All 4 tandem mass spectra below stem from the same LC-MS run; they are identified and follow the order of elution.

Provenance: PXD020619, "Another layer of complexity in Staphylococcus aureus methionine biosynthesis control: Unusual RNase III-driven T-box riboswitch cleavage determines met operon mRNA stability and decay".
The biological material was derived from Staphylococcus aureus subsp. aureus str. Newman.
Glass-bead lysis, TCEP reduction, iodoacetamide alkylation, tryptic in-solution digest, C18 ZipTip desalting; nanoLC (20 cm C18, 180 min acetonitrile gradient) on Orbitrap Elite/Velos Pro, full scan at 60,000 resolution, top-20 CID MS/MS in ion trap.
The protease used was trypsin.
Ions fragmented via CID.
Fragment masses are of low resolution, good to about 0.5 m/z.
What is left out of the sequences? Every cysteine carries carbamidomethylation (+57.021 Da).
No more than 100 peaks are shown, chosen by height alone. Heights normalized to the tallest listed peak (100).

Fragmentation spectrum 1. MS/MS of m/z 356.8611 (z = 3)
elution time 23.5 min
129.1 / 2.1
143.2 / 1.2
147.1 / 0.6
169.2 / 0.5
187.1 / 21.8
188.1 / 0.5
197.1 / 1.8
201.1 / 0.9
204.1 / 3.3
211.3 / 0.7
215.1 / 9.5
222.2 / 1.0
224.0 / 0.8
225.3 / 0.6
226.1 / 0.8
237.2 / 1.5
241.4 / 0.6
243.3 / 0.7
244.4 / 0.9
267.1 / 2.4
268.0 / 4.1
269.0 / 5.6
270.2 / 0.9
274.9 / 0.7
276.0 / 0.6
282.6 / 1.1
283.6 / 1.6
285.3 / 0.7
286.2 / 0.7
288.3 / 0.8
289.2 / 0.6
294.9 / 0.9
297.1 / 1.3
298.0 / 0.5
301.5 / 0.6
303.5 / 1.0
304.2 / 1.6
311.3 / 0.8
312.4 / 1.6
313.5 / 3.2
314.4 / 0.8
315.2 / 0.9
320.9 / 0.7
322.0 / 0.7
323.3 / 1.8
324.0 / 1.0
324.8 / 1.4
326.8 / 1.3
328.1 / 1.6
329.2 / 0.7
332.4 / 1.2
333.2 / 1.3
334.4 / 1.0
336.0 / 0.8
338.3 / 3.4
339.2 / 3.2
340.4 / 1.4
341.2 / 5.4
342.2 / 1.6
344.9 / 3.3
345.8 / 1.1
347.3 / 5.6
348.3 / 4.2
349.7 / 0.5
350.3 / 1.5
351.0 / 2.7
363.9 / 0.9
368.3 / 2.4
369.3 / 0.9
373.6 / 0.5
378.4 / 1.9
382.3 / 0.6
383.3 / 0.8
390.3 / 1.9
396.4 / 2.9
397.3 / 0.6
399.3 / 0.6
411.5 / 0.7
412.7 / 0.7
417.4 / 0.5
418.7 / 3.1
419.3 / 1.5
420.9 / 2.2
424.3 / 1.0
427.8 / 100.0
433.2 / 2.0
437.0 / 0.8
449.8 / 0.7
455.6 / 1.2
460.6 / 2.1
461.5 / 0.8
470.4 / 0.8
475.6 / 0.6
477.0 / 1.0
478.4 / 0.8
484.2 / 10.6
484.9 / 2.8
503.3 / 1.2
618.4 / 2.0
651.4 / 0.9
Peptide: TLVHDGLEGK, probability 99%
Monoisotopic mass: 1067.5611 Da | Stretches of unproven order: V3-H4, D5-E8, G9-K10
Assigned peaks: 129.1 y1-H2O | 187.1 a2 or y2-NH3 | 204.1 y2 | 215.1 b2 | 427.8 y8^2 | 484.2 y9^2 | 618.4 y6

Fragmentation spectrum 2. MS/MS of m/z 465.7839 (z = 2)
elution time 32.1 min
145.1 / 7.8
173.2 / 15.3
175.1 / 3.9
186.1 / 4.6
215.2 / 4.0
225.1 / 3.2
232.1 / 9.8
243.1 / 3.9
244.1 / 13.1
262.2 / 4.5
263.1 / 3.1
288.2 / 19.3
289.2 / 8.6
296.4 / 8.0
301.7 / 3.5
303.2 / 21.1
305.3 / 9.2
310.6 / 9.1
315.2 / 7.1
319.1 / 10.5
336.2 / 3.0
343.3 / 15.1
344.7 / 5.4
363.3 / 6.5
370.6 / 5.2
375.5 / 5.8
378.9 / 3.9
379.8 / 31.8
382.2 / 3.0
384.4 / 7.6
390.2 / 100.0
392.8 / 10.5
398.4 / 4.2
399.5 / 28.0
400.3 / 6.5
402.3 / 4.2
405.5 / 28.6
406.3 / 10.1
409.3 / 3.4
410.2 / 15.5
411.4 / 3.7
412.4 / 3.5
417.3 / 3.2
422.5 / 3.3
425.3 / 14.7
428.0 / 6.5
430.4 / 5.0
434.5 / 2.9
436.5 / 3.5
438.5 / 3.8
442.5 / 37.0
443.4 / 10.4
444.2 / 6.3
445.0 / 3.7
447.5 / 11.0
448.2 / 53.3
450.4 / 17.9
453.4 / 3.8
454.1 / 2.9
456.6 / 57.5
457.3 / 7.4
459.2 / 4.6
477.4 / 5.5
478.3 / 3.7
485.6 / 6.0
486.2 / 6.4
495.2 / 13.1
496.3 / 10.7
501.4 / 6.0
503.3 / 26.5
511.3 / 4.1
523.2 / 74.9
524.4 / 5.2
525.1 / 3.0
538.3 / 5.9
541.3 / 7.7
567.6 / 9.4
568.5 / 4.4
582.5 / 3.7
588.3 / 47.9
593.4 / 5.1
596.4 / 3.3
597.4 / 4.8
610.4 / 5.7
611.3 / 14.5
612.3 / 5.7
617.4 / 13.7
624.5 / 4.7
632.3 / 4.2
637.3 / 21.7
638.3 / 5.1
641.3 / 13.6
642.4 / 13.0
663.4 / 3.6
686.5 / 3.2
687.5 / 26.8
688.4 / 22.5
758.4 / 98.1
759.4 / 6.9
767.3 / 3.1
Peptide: TAAVSVIAAK, probability 99%
Monoisotopic mass: 929.5546 Da | Stretches of unproven order: T1-A2, S5-V6, A8-K10
Assigned peaks: 145.1 a2 | 173.2 b2 | 244.1 b3 | 289.2 y3 | 315.2 a4 | 343.3 b4 | 379.8 y8^2 | 402.3 y4 | 456.6 parent-H2O^2 | 511.3 b6-H2O | 588.3 y6 | 687.5 y7 | 758.4 y8 | 759.4 y8+i

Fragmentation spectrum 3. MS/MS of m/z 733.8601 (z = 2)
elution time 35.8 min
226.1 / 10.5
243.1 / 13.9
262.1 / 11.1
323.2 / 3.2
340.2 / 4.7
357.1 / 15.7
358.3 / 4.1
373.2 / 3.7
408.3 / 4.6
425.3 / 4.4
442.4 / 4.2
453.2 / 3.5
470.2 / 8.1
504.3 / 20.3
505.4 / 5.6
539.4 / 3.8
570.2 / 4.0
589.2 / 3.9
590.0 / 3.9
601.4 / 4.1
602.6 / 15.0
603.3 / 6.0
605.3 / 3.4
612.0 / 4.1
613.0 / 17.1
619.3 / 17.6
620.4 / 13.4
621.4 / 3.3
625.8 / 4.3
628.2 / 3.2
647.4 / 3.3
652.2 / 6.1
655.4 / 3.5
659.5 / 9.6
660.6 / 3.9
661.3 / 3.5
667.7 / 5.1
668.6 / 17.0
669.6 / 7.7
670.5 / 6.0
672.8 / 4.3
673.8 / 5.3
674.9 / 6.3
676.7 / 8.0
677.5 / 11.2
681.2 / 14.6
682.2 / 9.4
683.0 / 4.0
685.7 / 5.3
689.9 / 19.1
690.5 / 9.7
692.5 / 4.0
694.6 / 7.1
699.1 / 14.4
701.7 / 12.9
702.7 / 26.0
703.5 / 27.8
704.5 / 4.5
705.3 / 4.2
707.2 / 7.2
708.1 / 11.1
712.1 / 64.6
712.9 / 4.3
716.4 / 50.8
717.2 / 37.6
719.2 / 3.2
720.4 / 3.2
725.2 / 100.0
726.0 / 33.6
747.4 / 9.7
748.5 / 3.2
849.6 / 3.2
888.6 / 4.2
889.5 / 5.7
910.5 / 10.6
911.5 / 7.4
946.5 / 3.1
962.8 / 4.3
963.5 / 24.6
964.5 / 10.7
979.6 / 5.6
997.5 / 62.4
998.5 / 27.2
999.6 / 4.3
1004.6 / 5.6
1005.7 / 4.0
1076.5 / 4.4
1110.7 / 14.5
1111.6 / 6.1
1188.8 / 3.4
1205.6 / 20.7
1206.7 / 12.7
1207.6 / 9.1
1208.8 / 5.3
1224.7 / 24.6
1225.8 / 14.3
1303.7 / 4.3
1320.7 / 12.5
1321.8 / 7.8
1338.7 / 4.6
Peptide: NQNISYKDLEDK, probability 99%
Monoisotopic mass: 1465.7049 Da | Stretches of unproven order: N1-Q2
Assigned peaks: 226.1 b2-NH3 | 243.1 b2 | 262.1 y2 | 340.2 b3-NH3 | 357.1 b3 | 358.3 b3+i | 373.2 y3-H2O | 442.4 a4 | 453.2 b4-NH3 | 470.2 b4 | 504.3 y4 | 505.4 y4+i | 539.4 b5-H2O | 601.4 y5-H2O | 613.0 y10^2 | 619.3 y5 | 720.4 b6 | 725.2 parent-H2O^2 | 747.4 y6 | 748.5 y6+i | 910.5 y7 | 911.5 y7+i | 946.5 b8-NH3 | 963.5 b8 | 964.5 b8+i | 979.6 y8-H2O | 997.5 y8 | 998.5 y8+i | 1076.5 b9 | 1110.7 y9 | 1111.6 y9+i | 1205.6 b10 | 1224.7 y10 | 1225.8 y10+i | 1320.7 b11 | 1321.8 b11+i

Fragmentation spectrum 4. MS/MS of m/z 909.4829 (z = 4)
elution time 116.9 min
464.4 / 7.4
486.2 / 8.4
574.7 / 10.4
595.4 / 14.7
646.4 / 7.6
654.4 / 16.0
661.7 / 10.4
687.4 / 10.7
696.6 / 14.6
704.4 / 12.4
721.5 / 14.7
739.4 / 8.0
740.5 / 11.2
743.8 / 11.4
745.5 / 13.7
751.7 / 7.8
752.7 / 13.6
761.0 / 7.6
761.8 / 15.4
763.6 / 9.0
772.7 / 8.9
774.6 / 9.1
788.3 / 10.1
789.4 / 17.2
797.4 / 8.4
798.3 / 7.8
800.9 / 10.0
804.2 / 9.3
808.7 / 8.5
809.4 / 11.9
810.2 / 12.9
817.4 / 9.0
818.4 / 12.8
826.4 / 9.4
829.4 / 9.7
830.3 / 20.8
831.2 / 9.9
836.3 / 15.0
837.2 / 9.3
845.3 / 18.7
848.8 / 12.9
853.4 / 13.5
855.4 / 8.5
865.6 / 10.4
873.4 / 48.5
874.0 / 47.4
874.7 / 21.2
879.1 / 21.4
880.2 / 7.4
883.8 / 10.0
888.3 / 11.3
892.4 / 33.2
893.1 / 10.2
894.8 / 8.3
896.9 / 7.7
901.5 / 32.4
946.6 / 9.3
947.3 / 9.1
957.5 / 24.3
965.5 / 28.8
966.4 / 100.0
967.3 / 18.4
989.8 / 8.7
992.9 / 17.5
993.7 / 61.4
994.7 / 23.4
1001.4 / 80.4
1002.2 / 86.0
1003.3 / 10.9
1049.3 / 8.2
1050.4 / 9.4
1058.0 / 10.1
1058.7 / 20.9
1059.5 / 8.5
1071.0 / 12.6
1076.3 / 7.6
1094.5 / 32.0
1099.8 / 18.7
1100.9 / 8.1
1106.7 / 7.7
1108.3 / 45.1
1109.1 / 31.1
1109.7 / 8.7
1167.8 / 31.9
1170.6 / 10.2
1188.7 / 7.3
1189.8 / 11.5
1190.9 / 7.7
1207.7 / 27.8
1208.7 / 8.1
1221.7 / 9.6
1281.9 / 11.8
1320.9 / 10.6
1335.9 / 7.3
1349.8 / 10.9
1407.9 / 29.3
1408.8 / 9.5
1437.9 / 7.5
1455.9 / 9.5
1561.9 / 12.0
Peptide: IIHTAVGAINESDVTLANASNGIIIGFNVRPDSGAK, probability 90%
Monoisotopic mass: 3633.9115 Da | Stretches of unproven order: I1-A8, I9-V14, T15-L16, N18-A19, N21-N28, V29-K36
Assigned peaks: 745.5 b8-H2O | 763.6 b8 | 829.4 y8 | 873.4 y17^2 | 901.5 b18-H2O^2 | 965.5 y19^2 | 989.8 b20^2 | 1001.4 y20^2 | 1108.3 y22^2